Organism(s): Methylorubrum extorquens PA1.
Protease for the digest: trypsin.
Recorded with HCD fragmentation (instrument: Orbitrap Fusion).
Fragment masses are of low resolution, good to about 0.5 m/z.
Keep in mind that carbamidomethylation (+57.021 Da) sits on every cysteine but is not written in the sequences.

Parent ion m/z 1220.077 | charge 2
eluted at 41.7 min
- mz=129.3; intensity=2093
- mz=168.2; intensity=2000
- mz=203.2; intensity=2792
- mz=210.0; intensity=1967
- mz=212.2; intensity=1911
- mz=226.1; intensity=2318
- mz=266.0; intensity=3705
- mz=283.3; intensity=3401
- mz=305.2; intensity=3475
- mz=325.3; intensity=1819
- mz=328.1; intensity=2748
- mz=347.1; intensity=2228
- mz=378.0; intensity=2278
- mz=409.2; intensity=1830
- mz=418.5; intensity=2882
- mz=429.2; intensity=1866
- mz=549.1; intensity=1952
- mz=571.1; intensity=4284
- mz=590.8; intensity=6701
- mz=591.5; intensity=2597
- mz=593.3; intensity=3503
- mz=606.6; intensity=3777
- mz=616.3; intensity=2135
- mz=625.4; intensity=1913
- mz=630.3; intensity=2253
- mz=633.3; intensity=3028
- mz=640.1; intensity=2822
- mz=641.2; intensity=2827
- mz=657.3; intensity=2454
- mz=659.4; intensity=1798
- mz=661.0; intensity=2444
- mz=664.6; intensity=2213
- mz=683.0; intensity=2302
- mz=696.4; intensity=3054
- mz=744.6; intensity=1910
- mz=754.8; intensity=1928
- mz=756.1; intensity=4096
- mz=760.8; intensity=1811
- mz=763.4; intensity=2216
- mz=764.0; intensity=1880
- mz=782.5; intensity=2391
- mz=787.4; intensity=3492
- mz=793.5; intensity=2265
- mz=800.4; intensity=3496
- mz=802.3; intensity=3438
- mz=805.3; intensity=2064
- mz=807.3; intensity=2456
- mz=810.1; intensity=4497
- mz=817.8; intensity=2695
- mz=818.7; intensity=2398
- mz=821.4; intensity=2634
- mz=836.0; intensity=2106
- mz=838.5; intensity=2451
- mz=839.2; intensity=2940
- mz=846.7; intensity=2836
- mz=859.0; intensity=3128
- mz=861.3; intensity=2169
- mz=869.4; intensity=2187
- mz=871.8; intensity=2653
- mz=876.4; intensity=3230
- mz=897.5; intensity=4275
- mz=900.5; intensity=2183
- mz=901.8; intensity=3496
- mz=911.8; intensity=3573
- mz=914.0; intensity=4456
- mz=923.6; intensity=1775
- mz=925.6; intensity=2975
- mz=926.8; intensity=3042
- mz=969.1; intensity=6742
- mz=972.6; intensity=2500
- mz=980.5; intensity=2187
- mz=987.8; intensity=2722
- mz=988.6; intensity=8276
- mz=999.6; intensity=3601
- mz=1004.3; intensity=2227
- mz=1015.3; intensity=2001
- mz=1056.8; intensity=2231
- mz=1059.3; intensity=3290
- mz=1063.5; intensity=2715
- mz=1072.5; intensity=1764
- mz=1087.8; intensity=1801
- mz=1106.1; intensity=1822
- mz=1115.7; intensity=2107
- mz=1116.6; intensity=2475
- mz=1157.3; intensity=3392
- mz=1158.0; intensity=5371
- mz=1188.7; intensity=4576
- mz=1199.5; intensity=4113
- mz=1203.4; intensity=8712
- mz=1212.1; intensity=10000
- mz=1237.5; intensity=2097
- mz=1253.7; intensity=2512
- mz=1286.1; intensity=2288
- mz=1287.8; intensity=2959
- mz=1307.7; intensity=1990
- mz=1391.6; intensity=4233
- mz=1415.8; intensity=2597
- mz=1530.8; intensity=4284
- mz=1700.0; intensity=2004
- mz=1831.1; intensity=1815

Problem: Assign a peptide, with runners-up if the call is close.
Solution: YSTEQNGEDVNSKGICPAALGTK (confidence 99%)

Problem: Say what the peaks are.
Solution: 305.2: y3, 418.5: y4, 657.3: y7, 763.4: b7-NH3, 859.0: y17²⁺, 987.8: y10, 1115.7: y11, 1237.5: b11, 1415.8: y14, 1530.8: y15, 1831.1: y18

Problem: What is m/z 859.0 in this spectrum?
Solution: The signal at m/z 859.0 is annotated y17²⁺: the last 17 residues (GEDVNSKGICPAALGTK), charge 2+.